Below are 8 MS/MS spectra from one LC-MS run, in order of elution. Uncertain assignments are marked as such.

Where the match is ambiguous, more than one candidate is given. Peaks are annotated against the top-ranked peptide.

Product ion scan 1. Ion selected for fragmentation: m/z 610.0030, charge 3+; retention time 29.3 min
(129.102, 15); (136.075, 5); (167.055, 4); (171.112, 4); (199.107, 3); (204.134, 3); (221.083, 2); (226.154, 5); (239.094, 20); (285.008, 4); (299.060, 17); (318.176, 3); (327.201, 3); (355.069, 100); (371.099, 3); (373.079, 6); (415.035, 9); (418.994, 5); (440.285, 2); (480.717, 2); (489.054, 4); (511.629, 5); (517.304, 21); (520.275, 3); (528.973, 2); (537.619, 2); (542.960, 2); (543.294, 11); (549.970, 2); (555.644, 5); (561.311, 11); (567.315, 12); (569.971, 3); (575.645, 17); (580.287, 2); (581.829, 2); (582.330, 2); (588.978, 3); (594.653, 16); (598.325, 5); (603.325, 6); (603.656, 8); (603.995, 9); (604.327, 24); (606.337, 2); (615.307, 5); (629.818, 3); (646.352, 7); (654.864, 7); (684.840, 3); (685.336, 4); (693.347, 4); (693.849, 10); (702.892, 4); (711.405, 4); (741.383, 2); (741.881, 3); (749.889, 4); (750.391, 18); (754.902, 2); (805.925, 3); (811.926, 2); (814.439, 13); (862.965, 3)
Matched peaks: 598.325 (y10^2) | 654.864 (y11^2 +L) | 711.405 (y12^2 +I) | 517.304 (y13^3 +K) | 555.644 (y14^3 +D) | 520.275 (b4) | 646.352 (y11-17^2) | 702.892 (y12-17^2) | 603.995 (prec-18^3) | 604.327 (prec-17^3) | 136.075 (immonium Y)
Putative peptide: YDKILAHSRIRGRDQ (prob. 60%)
Observed mass: 1826.987 Da

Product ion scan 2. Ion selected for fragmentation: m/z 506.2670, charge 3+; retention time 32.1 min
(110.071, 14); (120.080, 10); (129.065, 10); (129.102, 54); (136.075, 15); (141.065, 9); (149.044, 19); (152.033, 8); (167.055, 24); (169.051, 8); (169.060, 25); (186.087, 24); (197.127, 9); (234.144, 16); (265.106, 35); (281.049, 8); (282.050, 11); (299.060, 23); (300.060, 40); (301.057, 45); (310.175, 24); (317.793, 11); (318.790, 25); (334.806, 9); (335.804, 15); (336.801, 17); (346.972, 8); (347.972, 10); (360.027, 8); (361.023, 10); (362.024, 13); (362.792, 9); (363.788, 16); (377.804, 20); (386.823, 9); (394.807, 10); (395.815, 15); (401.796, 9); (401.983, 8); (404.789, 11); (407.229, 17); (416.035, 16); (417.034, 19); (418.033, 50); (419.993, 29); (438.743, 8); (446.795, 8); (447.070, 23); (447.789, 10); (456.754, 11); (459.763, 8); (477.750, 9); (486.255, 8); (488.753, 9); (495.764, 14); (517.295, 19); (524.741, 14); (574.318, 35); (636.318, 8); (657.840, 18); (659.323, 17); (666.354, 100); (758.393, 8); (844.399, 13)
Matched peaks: 234.144 (y2 +SK) | 517.295 (y5 +PSV) | 574.318 (y6 +G) | 666.354 (y12^2) | 186.087 (b2 +GQ) | 844.399 (b7) | 129.102 (y1-18) | 657.840 (y12-17^2) | 169.060 (b2-17) | 659.323 (internal PRQYN) | 758.393 (internal PRQYNV) | 136.075 (immonium Y)
Putative peptide: GQPRQYNVGPSVSK (prob. 90%)
Precursor error: -0.1 ppm | Cleavages seen: 5 of 13 | Protein: Fibronectin (FN1, P02751) | Observed mass: 1515.779 Da

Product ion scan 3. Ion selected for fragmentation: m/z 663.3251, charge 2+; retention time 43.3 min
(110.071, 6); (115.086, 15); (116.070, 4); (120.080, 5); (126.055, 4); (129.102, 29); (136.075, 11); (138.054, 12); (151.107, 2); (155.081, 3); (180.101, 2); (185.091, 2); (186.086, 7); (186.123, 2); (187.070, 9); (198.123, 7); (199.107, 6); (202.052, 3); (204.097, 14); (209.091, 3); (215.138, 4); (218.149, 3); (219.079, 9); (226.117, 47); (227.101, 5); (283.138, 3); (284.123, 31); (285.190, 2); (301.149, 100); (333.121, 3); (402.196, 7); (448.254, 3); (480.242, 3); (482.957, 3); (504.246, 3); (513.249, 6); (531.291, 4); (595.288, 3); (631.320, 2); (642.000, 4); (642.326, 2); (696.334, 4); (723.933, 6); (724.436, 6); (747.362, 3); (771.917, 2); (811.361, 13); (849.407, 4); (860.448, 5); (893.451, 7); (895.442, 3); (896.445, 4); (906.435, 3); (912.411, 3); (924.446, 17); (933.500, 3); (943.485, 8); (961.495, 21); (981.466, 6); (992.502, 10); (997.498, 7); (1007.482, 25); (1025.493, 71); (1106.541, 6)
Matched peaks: 204.097 (y2 +QG) | 301.149 (y3 +P) | 402.196 (y4 +T) | 186.123 (b2 +KG) | 285.190 (b3 +V) | 448.254 (b4 +Y) | 595.288 (b5 +M(ox)) | 696.334 (b6 +T) | 811.361 (b7 +D) | 924.446 (b8 +I) | 1025.493 (b9 +T) | 513.249 (b9^2) | 186.086 (y2-18) | 187.070 (y2-17) | 283.138 (y3-18) | 284.123 (y3-17) | 531.291 (b5-64) | 747.362 (b7-64) | 860.448 (b8-64) | 906.435 (b8-18) | 961.495 (b9-64) | 1007.482 (b9-18) | 504.246 (b9-18^2) | 896.445 (a8) | 997.498 (a9) | 631.320 (prec-64^2) | 198.123 (internal PQ-28) | 199.107 (internal TP) | 215.138 (internal IT) | 226.117 (internal PQ) | 136.075 (immonium Y)
Putative peptide: KGVYM(ox)TDITPQG (prob. 99%)
Precursor error: +1.8 ppm | Cleavages seen: 9 of 11 | Observed mass: 1324.636 Da

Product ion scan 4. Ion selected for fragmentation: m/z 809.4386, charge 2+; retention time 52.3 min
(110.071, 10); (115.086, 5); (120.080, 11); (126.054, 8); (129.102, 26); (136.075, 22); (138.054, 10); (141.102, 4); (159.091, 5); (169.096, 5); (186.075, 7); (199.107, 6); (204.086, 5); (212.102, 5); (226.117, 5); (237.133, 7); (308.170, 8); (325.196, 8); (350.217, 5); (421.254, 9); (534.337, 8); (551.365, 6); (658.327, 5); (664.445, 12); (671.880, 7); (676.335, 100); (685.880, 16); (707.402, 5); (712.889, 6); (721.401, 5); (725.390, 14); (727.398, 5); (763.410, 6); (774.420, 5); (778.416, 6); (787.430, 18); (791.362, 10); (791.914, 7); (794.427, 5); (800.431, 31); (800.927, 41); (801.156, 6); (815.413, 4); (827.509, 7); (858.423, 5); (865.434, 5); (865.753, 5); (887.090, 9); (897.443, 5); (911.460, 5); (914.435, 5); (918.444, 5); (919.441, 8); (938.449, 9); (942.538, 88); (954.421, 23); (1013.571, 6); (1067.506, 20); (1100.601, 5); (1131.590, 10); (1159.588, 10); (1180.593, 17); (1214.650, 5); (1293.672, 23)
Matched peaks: 676.335 (y7) | 791.362 (y8 +D) | 954.421 (y9 +Y) | 1067.506 (y10 +I) | 1180.593 (y11 +L) | 1293.672 (y12 +L) | 725.390 (y13^2 +R) | 169.096 (b2 +AP) | 325.196 (b3 +R) | 551.365 (b5 +LL) | 664.445 (b6 +I) | 827.509 (b7 +Y) | 942.538 (b8 +D) | 1013.571 (b9 +A) | 1100.601 (b10 +S) | 1214.650 (b11 +N) | 685.880 (b12^2 +R) | 721.401 (b13^2 +A) | 658.327 (y7-18) | 308.170 (b3-17) | 421.254 (b4-17) | 534.337 (b5-17) | 712.889 (b13-17^2) | 763.410 (b14-17^2) | 141.102 (a2) | 800.431 (prec-18^2) | 800.927 (prec-17^2) | 136.075 (immonium Y)
Putative peptide: APRLLIYDASNRATG (prob. 99%)
Precursor error: -0.5 ppm | Cleavages seen: 12 of 14 | Observed mass: 1616.863 Da

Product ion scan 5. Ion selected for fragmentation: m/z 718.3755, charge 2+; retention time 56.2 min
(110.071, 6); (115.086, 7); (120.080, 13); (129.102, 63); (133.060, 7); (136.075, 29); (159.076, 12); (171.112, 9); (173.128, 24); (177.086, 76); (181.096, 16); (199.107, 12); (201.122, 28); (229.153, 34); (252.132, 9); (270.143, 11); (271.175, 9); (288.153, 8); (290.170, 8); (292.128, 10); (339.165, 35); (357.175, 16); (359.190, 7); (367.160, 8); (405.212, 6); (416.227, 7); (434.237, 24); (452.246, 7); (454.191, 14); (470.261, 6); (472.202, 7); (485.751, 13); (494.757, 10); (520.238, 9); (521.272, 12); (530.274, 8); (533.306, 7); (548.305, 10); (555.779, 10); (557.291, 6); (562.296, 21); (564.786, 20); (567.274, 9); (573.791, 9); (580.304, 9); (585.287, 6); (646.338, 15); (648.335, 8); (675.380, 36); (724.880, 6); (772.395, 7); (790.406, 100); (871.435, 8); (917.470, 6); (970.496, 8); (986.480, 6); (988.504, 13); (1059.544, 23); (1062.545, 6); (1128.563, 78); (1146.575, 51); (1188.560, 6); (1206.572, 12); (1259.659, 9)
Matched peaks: 177.086 (y2 +SA) | 290.170 (y3 +I) | 646.338 (y7) | 271.175 (b3 +AAK) | 434.237 (b4 +Y) | 562.296 (b5 +Q) | 675.380 (b6 +L) | 790.406 (b7 +D) | 988.504 (b9 +PT) | 494.757 (b9^2) | 1059.544 (b10 +A) | 530.274 (b10^2) | 1146.575 (b11 +S) | 573.791 (b11^2) | 1259.659 (b12 +I) | 159.076 (y2-18) | 359.190 (y4-18) | 416.227 (b4-18) | 772.395 (b7-18) | 970.496 (b9-18) | 485.751 (b9-18^2) | 521.272 (b10-18^2) | 1128.563 (b11-18) | 564.786 (b11-18^2) | 115.086 (a2) | 171.112 (internal PT-28) | 173.128 (internal SI-28) | 181.096 (internal PT-18) | 199.107 (internal PT) | 201.122 (internal SI) | 252.132 (internal PTA-18) | 270.143 (internal PTA) | 288.153 (internal SIS) | 292.128 (internal YQ) | 357.175 (internal QLD) | 405.212 (internal YQL) | 470.261 (internal PTASI) | 520.238 (internal YQLD) | 533.306 (internal KYQL) | 557.291 (internal PTASIS) | 136.075 (immonium Y)
Putative peptide: AAKYQLDPTASISA (prob. 99%)
Precursor error: +0.7 ppm | Cleavages seen: 9 of 13 | Protein: Non-selective voltage-gated ion channel VDAC2 (VDAC2, P45880) | Observed mass: 1434.736 Da

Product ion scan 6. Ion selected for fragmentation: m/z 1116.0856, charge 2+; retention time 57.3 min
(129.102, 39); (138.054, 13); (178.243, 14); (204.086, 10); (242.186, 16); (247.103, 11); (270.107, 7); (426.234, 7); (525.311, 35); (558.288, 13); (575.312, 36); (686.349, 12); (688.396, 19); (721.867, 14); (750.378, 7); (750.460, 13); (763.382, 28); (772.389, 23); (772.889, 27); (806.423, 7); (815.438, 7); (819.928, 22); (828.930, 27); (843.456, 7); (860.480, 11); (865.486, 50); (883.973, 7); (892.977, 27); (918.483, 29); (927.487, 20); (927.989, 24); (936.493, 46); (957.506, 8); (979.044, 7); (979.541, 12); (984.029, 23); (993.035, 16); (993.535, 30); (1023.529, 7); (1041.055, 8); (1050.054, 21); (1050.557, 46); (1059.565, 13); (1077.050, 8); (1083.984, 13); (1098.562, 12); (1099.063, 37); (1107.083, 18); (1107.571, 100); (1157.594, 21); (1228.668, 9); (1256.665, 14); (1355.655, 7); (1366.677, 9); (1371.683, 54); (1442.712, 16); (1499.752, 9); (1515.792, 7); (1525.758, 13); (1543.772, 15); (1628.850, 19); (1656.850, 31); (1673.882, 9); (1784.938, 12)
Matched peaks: 247.103 (y2 +NN) | 575.312 (y5 +KSL) | 688.396 (y6 +L) | 860.480 (y8 +AT) | 1366.677 (y12) | 525.311 (b5) | 750.460 (b7 +PK) | 865.486 (b8 +D) | 1157.594 (b10 +YE) | 1256.665 (b11 +V) | 1371.683 (b12 +D) | 686.349 (b12^2) | 1442.712 (b13 +A) | 721.867 (b13^2) | 1543.772 (b14 +T) | 772.389 (b14^2) | 1656.850 (b15 +L) | 828.930 (b15^2) | 1784.938 (b16 +K) | 892.977 (b16^2) | 936.493 (b17^2 +S) | 993.035 (b18^2 +L) | 1050.054 (b19^2 +N) | 558.288 (y5-17) | 843.456 (y8-17) | 957.506 (y9-18) | 1023.529 (y18-17^2) | 1525.758 (b14-18) | 763.382 (b14-18^2) | 819.928 (b15-18^2) | 883.973 (b16-18^2) | 927.487 (b17-18^2) | 927.989 (b17-17^2) | 984.029 (b18-18^2) | 1041.055 (b19-18^2) | 1228.668 (a11) | 1628.850 (a15) | 1107.083 (prec-18^2) | 1107.571 (prec-17^2) | 242.186 (internal LK) | 772.889 (b14^2 13C) | 993.535 (b18^2 13C) | 1050.557 (b19^2 13C)
Putative peptide: APSLRPKDYEVDATLKSLNN (prob. 99%)
Precursor error: -1.2 ppm | Cleavages seen: 13 of 19 | Protein: Collagen alpha-2(I) chain (COL1A2, P08123) | Observed mass: 2230.157 Da

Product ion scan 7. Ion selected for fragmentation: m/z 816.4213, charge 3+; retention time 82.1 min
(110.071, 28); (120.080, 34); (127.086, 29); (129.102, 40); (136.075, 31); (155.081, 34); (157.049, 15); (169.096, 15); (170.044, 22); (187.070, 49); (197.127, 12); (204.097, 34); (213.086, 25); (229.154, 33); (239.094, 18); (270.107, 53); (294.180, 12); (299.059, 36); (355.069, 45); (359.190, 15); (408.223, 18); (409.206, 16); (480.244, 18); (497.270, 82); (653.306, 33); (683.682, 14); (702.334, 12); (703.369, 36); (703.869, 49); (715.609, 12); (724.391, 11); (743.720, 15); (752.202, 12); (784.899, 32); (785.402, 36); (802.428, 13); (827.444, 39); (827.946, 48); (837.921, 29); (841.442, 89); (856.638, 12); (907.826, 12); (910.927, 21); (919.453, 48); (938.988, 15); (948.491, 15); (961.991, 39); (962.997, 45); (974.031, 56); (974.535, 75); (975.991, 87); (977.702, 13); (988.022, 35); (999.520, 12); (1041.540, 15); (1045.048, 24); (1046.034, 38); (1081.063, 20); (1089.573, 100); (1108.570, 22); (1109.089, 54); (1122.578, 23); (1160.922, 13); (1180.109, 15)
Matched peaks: 204.097 (y2 +NA) | 497.270 (y5 +PPV) | 962.997 (y16^2) | 1089.573 (y19^2 +PGV) | 155.081 (b2 +GP) | 270.107 (b3 +D) | 837.921 (b15^2) | 919.453 (b16^2 +Y) | 975.991 (b17^2 +I) | 1122.578 (b20^2 +PPV) | 187.070 (y2-17) | 480.244 (y5-17) | 1081.063 (y19-17^2) | 127.086 (a2) | 294.180 (internal PPV) | 408.223 (internal PPVN) | 120.080 (immonium F) | 136.075 (immonium Y)
Putative peptide: GPDPGVPAYRFVRFDYIPPVNA (prob. 90%)
Precursor error: -0.5 ppm | Cleavages seen: 7 of 21 | Protein: Thrombospondin-2 (THBS2, P35442) | Observed mass: 2446.242 Da

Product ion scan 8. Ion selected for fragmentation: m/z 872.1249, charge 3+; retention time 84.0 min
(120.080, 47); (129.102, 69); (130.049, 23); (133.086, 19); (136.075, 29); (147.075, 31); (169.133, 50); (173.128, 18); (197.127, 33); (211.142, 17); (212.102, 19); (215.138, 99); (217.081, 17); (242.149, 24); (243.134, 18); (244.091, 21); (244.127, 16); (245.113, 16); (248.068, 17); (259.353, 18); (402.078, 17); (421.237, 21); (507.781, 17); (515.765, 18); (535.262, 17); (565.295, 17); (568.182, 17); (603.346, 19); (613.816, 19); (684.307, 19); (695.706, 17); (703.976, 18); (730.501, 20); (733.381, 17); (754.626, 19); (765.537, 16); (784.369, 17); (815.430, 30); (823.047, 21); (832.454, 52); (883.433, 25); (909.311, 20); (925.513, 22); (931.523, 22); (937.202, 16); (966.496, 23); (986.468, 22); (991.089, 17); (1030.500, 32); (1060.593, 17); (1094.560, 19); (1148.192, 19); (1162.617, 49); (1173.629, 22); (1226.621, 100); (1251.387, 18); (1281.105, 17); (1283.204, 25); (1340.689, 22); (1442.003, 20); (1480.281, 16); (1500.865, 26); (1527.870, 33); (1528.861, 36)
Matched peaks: 784.369 (y6) | 883.433 (y7 +V) | 1030.500 (y8 +F) | 565.295 (y9^2 +V) | 1226.621 (y10 +P) | 613.816 (y10^2) | 733.381 (b6) | 832.454 (b7 +V) | 931.523 (b8 +V) | 244.127 (y2-17) | 1162.617 (y10-64) | 815.430 (b7-17) | 507.781 (b9-18^2) | 120.080 (immonium F) | 136.075 (immonium Y)
Putative peptide: QVKDVYVVTDQIPVFVTM(ox)FQKN (prob. 90%)
Precursor error: +0.6 ppm | Cleavages seen: 8 of 21 | Protein: Transmembrane glycoprotein NMB (GPNMB, Q14956) | Observed mass: 2613.353 Da

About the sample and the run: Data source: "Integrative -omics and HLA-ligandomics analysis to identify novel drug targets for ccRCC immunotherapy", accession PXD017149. The origin of the sample is Homo sapiens. Experimental condition: material: tumor tissue; clinical group: clear cell renal cell carcinoma; extract: HLA class II peptides (Tü39 and L243 immunoprecipitation). Digestion enzyme: none used. Instrument: LTQ Orbitrap, HCD.